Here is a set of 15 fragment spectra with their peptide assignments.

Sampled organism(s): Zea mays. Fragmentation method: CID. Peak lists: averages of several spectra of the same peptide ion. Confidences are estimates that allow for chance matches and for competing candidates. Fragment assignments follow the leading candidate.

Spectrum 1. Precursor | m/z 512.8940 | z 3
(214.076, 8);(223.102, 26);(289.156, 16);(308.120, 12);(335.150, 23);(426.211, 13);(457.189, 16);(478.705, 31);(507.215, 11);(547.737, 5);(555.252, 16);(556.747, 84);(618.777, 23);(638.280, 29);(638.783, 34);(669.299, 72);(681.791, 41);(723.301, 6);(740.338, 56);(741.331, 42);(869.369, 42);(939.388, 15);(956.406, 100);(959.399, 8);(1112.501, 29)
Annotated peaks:
289.156: y(2) +NR
426.211: y(3) +H
555.252: y(4) +E
669.299: y(5) +N
335.150: y(5)++
740.338: y(6) +A
869.369: y(7) +E
956.406: y(8) +S
478.705: y(8)++
1112.501: y(10) +GV
556.747: y(10)++
638.280: y(11)++ +Y
723.301: y(6)-NH3
939.388: y(8)-NH3
547.737: y(10)-H2O++
507.215: precursor-NH3+++
308.120: internal SYG
638.783: y(11)++ M+1
741.331: y(6) M+1
Assignment: SSSYGVSEANEHNR - 0.99
PTMs: none; Matched intensity: 84%

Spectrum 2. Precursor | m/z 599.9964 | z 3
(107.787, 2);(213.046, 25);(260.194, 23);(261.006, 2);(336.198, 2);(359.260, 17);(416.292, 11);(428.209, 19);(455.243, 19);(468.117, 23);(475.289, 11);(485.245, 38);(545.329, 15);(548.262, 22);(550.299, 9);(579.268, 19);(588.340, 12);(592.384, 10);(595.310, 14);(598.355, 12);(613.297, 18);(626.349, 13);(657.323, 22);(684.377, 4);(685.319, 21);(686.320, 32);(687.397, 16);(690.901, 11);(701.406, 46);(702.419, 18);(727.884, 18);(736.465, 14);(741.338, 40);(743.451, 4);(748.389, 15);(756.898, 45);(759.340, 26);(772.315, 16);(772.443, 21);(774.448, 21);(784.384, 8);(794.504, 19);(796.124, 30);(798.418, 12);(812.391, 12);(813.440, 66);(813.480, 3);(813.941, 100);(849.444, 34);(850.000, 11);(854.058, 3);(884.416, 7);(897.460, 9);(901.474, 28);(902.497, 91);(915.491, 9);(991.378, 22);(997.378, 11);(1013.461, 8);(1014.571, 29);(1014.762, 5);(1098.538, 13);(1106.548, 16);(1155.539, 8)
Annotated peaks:
260.194: y(2) +LK
359.260: y(3) +V
588.340: y(5) +ND
701.406: y(6) +I
772.443: y(7) +A
901.474: y(8) +E
1014.571: y(9) +I
756.898: y(13)++
813.440: y(14)++ +I
548.262: b(5)
685.319: b(6) +H
784.384: b(7) +V
897.460: b(8) +I
684.377: y(6)-NH3
748.389: y(13)-NH3++
657.323: a(6)
428.209: internal EAIN
702.419: y(6) M+1
813.941: y(14)++ M+1
Assignment: TAIFDHVIEAINDVLK - 0.99
PTMs: none; Matched intensity: 41%

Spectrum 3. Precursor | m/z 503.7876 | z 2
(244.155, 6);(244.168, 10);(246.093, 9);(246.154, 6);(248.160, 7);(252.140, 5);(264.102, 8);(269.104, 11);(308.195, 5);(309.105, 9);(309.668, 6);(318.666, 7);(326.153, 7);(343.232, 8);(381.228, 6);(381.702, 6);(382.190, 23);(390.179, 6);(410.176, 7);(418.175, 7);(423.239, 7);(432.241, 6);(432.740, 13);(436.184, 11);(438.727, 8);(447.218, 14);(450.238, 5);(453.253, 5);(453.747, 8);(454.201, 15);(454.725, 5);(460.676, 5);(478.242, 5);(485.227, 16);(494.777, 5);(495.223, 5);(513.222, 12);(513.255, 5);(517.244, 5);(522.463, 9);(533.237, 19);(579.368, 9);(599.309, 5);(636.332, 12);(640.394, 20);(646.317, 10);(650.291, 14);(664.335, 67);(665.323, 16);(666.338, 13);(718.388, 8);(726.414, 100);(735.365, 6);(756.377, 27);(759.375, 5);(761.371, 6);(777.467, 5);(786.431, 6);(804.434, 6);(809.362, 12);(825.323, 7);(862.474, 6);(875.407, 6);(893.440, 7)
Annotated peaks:
343.232: y(3) +PVK
640.394: y(6) +SPI
777.467: y(7) +H
453.253: y(9)++ +GA
454.201: b(5)
664.335: b(7) +PI
761.371: b(8) +P
436.184: b(5)-H2O
533.237: b(6)-H2O
646.317: b(7)-H2O
636.332: a(7)
494.777: precursor-H2O++
308.195: internal PIP
Assignment: TGAHSPIPVK - 0.99
PTMs: none; Matched intensity: 26%

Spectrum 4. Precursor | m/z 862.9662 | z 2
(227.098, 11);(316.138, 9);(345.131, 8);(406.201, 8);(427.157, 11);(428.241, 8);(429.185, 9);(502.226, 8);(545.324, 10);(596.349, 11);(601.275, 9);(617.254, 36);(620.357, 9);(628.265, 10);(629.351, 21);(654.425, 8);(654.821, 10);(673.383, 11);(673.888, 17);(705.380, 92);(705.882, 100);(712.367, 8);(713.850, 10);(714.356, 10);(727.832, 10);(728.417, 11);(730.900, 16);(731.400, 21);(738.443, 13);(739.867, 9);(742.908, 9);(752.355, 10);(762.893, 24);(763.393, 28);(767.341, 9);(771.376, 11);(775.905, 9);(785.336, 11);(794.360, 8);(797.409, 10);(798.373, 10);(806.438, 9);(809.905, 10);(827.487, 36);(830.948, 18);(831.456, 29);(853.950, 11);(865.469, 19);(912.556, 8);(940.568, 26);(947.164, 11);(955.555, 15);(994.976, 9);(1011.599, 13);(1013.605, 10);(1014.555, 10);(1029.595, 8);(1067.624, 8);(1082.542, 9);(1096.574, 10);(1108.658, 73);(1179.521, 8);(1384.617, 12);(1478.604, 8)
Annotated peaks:
629.351: y(7)
728.417: y(8) +V
827.487: y(9) +V
940.568: y(10) +L
1011.599: y(11) +A
1108.658: y(12) +P
705.380: y(15)++ +PGM(ox)
762.893: y(16)++ +D
316.138: b(3) +SLD
617.254: b(6) +PGM(ox)
785.336: b(8) +PA
673.383: y(15)-CH4SO++
730.900: y(16)-CH4SO++
830.948: precursor-CH4SO++
853.950: precursor-H2O++
673.888: y(15)-CH4SO++ M+1
705.882: y(15)++ M+1
731.400: y(16)-CH4SO++ M+1
763.393: y(16)++ M+1
831.456: precursor-CH4SO++ M+1
Assignment: SLDPGM(ox)PALVVGTGLGPK - 0.90
PTMs: oxidation on M6; Matched intensity: 58%

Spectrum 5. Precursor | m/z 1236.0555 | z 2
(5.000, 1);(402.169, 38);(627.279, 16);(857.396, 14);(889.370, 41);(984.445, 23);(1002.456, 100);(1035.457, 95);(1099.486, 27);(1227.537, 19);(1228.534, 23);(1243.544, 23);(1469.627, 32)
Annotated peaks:
857.396: y(7)
1243.544: y(11)
1469.627: y(13) +PE
1035.457: y(18)++
402.169: b(3) +SWQ
627.279: b(5) +PQ
889.370: b(7) +DF
1002.456: b(8) +L
1099.486: b(9) +P
1228.534: b(10) +E
984.445: b(8)-H2O
1227.537: precursor-NH3++
Assignment: SWQPQDFLPEPSSDGFYDEVK - 0.90
PTMs: none; Matched intensity: 100%

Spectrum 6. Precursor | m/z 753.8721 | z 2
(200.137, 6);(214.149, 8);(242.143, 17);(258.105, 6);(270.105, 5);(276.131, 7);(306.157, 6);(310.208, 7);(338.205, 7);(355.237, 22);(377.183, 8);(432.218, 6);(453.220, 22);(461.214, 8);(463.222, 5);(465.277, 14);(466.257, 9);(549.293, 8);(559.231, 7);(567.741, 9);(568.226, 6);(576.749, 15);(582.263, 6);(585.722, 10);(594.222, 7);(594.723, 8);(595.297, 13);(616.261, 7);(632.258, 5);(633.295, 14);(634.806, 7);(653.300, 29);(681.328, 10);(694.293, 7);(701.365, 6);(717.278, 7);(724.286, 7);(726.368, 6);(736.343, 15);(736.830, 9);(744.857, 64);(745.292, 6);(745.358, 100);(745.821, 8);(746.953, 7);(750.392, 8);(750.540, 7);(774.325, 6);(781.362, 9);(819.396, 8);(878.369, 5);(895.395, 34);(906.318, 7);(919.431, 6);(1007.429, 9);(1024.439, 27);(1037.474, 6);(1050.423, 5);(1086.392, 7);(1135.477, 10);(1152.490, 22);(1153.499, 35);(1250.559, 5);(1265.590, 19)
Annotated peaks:
306.157: y(2) +MR
453.220: y(3) +F
582.263: y(4) +E
653.300: y(5) +A
781.362: y(6) +Q
895.395: y(7) +N
1024.439: y(8) +E
1152.490: y(9) +Q
576.749: y(9)++
1265.590: y(10) +I
633.295: y(10)++
242.143: b(2) +QL
355.237: b(3) +I
726.368: b(6) +QEN
878.369: y(7)-NH3
1007.429: y(8)-NH3
1135.477: y(9)-NH3
567.741: y(9)-H2O++
568.226: y(9)-NH3++
681.328: y(11)-NH3++
338.205: b(3)-NH3
465.277: b(4)-H2O
466.257: b(4)-NH3
595.297: b(5)-NH3
1037.474: b(9)-NH3
214.149: a(2)
744.857: precursor-H2O++
745.358: precursor-NH3++
258.105: internal QE
Assignment: QLIQENQAEFMR - 0.99
PTMs: none; Matched intensity: 65%

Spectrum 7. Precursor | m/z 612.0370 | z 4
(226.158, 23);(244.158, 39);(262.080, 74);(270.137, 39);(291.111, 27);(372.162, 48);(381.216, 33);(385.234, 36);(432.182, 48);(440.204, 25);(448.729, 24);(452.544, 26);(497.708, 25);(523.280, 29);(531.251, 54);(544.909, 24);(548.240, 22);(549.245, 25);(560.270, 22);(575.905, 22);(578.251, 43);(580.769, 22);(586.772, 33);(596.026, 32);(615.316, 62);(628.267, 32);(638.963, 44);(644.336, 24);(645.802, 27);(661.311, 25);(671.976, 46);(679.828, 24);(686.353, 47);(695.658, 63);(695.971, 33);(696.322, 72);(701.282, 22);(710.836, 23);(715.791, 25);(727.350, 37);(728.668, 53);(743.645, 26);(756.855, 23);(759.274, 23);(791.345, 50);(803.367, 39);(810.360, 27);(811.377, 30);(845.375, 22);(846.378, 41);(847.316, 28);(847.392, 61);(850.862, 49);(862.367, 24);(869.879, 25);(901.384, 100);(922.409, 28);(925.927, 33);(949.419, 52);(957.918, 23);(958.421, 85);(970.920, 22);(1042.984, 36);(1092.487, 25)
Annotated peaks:
244.158: y(2) +PK
381.216: y(3) +H
615.316: y(5) +SF
686.353: y(6) +A
846.378: y(7) +C(cam)
1092.487: y(9) +VM(ox)
628.267: y(10)++ +Y
850.862: y(14)++
901.384: y(15)++ +T
957.918: y(16)++ +L
638.963: y(16)+++
671.976: y(17)+++ +V
1042.984: y(18)++ +A
695.658: y(18)+++
728.668: y(19)+++ +V
262.080: b(2) +TC(cam)
432.182: b(4) +VA
531.251: b(5) +V
644.336: b(6) +L
925.927: y(16)-CH4SO++
949.419: y(16)-NH3++
727.350: b(7)-H2O
586.772: b(11)-H2O++
791.345: b(14)-H2O++
596.026: precursor-CH4SO++++
372.162: internal SFH
385.234: internal AVLT
Assignment: TC(cam)VAVLTGHNHYVM(ox)C(cam)ASFHPK - 0.99
PTMs: carbamidomethylation on C2, oxidation on M14 and carbamidomethylation on C15; Matched intensity: 52%

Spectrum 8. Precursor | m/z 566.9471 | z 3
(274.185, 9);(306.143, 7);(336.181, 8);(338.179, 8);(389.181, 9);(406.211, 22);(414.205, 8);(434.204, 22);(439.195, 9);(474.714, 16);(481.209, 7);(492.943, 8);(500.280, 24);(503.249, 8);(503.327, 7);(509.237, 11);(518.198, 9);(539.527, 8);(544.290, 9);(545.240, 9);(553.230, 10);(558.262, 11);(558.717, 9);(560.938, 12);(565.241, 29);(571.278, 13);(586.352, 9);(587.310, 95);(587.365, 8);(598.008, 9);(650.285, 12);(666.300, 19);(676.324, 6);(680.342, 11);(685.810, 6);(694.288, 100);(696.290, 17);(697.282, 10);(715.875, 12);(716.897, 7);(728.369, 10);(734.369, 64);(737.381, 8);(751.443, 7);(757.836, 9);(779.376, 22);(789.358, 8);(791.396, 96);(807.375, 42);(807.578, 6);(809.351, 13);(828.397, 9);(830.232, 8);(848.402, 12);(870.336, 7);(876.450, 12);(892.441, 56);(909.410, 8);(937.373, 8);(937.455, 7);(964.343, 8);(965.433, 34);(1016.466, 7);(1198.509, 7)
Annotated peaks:
274.185: y(2) +VR
500.280: y(4) +PE
587.310: y(5) +S
734.369: y(6) +F
791.396: y(7) +G
892.441: y(8) +T
434.204: b(4)
565.241: b(5) +M
694.288: b(6) +E
807.375: b(7) +I
965.433: b(9) +TG
789.358: b(7)-H2O
474.714: b(9)-NH3++
406.211: a(4)
666.300: a(6)
779.376: a(7)
937.455: a(9)
560.938: precursor-H2O+++
306.143: internal TGF
389.181: internal GFSP
Assignment: RGGYMEITGFSPEVR - 0.99
PTMs: none; Matched intensity: 63%

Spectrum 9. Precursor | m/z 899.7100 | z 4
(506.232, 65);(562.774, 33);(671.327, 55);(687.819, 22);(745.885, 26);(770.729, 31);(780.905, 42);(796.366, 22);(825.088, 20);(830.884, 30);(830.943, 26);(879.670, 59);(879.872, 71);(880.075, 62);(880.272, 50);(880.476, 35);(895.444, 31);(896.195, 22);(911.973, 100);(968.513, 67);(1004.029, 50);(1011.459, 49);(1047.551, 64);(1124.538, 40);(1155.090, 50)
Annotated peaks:
780.905: y(14)++
911.973: y(16)++ +YV
968.513: y(17)++ +I
1004.029: y(18)++ +A
1047.551: y(19)++ +S
1155.090: y(21)++ +SQ
671.327: b(7)
1011.459: b(10) +PNE
506.232: b(10)++
1124.538: b(11) +L
562.774: b(11)++
687.819: b(13)++ +YS
830.884: b(16)++ +QSA
895.444: precursor-NH3++++
Assignment: SGKPDVSPNELYSQSAIYVAAAHALKPNYSVYR - 0.90
PTMs: none; Matched intensity: 62%

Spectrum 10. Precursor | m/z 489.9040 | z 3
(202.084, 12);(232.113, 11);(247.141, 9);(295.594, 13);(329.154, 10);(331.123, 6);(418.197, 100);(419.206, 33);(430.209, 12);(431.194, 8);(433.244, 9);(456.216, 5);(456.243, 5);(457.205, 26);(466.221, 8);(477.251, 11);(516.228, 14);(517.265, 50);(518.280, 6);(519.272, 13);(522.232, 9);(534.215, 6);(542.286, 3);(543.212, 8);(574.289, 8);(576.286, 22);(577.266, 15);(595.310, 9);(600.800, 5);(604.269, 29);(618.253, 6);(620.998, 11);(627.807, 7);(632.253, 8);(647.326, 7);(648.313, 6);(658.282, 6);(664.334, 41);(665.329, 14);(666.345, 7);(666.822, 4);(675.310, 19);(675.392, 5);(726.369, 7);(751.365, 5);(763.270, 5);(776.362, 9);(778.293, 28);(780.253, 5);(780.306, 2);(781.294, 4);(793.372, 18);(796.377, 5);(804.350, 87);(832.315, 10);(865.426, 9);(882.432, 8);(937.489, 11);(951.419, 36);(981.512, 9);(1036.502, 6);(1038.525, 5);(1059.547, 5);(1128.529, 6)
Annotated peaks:
418.197: y(4)
517.265: y(5) +V
664.334: y(6) +F
793.372: y(7) +E
329.154: b(3) +RGD
457.205: b(5) +GA
604.269: b(6) +F
675.310: b(7) +A
804.350: b(8) +E
951.419: b(9) +F
658.282: b(7)-NH3
576.286: a(6)
776.362: a(8)
247.141: internal FV
419.206: y(4) M+1
665.329: y(6) M+1
Assignment: RGDGAFAEFVGADR - 0.99
PTMs: none; Matched intensity: 57%

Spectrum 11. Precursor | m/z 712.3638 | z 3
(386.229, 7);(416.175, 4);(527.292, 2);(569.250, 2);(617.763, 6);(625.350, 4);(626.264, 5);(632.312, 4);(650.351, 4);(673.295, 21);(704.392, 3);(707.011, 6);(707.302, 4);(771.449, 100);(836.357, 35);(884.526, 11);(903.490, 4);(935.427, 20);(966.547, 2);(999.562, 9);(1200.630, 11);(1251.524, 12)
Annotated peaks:
771.449: y(7)
386.229: y(7)++
884.526: y(8) +I
999.562: y(9) +D
1200.630: y(11) +NS
650.351: y(12)++ +V
673.295: b(5)
836.357: b(6) +Y
935.427: b(7) +V
1251.524: b(10) +NSD
626.264: b(10)++
416.175: internal VNSD
625.350: internal PSDLLV
Assignment: RDQSWYVNSDIPSDLLVK - 0.90
PTMs: none; Matched intensity: 88%

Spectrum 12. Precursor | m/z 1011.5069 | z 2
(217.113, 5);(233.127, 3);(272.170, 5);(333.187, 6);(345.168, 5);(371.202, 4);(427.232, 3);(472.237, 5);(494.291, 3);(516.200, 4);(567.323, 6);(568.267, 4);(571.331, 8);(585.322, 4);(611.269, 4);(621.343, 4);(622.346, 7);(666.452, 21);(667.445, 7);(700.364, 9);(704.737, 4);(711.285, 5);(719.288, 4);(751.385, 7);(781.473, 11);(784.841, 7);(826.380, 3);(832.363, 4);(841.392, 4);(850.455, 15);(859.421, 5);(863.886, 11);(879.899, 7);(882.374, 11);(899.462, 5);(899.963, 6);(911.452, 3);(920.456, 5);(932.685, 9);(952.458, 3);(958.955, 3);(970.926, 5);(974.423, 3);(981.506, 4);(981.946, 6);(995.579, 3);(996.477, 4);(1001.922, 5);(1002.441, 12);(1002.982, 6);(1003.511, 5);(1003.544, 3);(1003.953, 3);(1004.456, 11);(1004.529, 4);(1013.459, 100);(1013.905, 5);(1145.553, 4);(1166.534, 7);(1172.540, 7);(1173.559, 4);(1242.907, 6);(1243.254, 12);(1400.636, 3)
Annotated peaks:
621.343: y(5)
952.458: y(8) +TDN(deam)
1172.540: y(10) +GY
1400.636: y(12) +EV
494.291: b(5)
622.346: b(6) +Q
751.385: b(7) +E
850.455: b(8) +V
958.955: y(17)-H2O++
1002.982: precursor-NH3++
1173.559: y(10) M+1
Assignment: SPPVLQEVGYTDN(deam)DVFIK - 0.90
PTMs: deamidation on N13; Matched intensity: 13%

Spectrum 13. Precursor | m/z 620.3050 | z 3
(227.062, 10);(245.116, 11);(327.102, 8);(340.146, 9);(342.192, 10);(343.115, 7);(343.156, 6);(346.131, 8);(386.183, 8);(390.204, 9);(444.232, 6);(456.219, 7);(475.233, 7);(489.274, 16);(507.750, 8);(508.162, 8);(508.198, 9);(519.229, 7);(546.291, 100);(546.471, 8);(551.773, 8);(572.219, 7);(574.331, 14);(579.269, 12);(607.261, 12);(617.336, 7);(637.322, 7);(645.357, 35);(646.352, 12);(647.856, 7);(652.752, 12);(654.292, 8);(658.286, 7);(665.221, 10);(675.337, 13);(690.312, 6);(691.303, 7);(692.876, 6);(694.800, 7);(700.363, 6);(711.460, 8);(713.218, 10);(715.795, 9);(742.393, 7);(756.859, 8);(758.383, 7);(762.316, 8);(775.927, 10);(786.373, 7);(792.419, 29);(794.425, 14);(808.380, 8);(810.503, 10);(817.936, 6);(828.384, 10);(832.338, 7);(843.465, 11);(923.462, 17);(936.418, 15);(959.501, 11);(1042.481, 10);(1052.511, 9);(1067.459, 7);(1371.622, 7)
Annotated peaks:
390.204: y(4)
489.274: y(5) +V
546.291: y(6) +G
645.357: y(7) +V
792.419: y(8) +F
923.462: y(9) +M
1052.511: y(10) +E
786.373: y(15)++
936.418: b(9)
1067.459: b(10) +M
245.116: y(2)-NH3
690.312: b(7)-H2O
646.352: y(7) M+1
Assignment: SISGSEFVEMFVGVGASR - 0.90
PTMs: none; Matched intensity: 38%

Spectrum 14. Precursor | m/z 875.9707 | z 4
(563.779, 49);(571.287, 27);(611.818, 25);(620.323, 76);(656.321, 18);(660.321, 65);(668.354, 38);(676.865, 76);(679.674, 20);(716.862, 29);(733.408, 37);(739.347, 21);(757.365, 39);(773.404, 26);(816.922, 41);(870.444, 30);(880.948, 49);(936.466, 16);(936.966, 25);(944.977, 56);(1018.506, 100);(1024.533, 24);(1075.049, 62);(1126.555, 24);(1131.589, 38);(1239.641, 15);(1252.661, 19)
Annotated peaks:
571.287: y(5)
660.321: y(12)++
716.862: y(13)++ +L
773.404: y(14)++ +L
816.922: y(15)++ +S
880.948: y(16)++ +Q
944.977: y(17)++ +Q
1018.506: y(18)++ +F
1075.049: y(19)++ +L
1131.589: y(20)++ +L
1024.533: y(27)+++
656.321: b(6)
757.365: b(7) +T
870.444: b(8) +L
1126.555: b(10) +QQ
1239.641: b(11) +L
936.466: y(17)-NH3++
739.347: b(7)-H2O
936.966: y(17)-NH3++ M+1
Assignment: QLTSPETLQQLLLFQQSLLGQLGQHQPNQGR - 0.98
PTMs: none; Matched intensity: 68%

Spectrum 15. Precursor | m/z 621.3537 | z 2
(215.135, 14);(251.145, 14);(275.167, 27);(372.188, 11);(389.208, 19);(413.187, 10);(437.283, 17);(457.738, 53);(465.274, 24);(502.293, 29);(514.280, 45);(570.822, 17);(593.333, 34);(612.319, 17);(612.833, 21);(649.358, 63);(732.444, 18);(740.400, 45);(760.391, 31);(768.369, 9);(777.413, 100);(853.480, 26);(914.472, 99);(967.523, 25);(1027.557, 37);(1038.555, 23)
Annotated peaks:
275.167: y(3) +AGK
389.208: y(4) +N
502.293: y(5) +L
649.358: y(6) +F
777.413: y(7) +Q
914.472: y(8) +H
457.738: y(8)++
1027.557: y(9) +L
514.280: y(9)++
570.822: y(10)++ +L
215.135: b(2) +TL
465.274: b(4) +LH
593.333: b(5) +Q
740.400: b(6) +F
853.480: b(7) +L
967.523: b(8) +N
1038.555: b(9) +A
372.188: y(4)-NH3
760.391: y(7)-NH3
437.283: a(4)
612.833: precursor-NH3++
251.145: internal LH
413.187: internal HQF
Assignment: TLLHQFLNAGK - 0.99
PTMs: none; Matched intensity: 95%